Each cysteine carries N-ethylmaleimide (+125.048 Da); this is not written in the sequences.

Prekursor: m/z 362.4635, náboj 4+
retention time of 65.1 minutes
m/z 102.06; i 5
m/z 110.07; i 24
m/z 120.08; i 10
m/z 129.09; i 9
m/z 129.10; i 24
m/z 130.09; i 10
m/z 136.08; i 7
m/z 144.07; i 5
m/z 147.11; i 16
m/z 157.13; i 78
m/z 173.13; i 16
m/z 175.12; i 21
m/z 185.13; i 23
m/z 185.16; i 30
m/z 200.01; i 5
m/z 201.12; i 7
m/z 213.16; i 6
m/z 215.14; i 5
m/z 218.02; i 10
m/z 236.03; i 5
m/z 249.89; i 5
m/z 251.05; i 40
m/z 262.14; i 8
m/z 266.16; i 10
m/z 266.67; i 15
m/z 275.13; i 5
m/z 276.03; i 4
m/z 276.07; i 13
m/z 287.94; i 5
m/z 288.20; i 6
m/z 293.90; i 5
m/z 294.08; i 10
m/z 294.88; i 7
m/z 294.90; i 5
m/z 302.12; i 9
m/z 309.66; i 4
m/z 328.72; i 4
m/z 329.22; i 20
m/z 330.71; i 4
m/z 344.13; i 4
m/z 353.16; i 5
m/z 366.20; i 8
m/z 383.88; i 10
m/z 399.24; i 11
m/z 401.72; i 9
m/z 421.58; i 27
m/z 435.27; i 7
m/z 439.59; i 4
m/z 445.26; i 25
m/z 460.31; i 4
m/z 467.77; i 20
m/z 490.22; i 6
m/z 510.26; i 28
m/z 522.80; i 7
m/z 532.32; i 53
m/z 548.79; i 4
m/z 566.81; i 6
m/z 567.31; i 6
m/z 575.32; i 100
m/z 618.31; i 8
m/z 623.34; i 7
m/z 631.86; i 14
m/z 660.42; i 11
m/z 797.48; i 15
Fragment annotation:
- y1+ +R, 175.12
- y2+ +L, 288.20
- y3+ +F, 435.27
- y4+ +P, 532.32
- y4++, 266.67
- y5+ +K, 660.42
- y5++, 330.71
- y6+ +H, 797.48
- y6++, 399.24
- y7++ +H, 467.77
- y9++ +SQ, 575.32
- y9+++, 383.88
- y10++ +L, 631.86
- y10+++, 421.58
- y11+++ +A, 445.26
- b2+ +LA, 185.13
- y9-NH3++, 566.81
- y10-NH3++, 623.34
- a2+, 157.13
- int LS-CO, 173.13
- int LS, 201.12
- int HK, 266.16
- int HH, 275.13
- int SQH, 353.16
- int SQHH, 490.22
- imm(H), 110.07
- imm(F), 120.08
- y9-NH3++ isotope, 567.31
Rank 1: LALSQHHKPFLR (0.99)
Calculated monoisotopic mass: 1445.8256 Da
Precursor mass error: -0.5 ppm
Share of listed intensity explained: 60%
Bond coverage: 10 of 11
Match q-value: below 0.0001
Residues the ladder does not order: S4-Q5

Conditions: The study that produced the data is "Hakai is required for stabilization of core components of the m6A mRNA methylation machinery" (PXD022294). The sample was taken from Drosophila melanogaster. Conditions of this sample: strain: S2R+; material: cells; genotype: control knockdown (lacZ dsRNA). Cleavage enzyme: trypsin. Setup: Q Exactive Plus, HCD.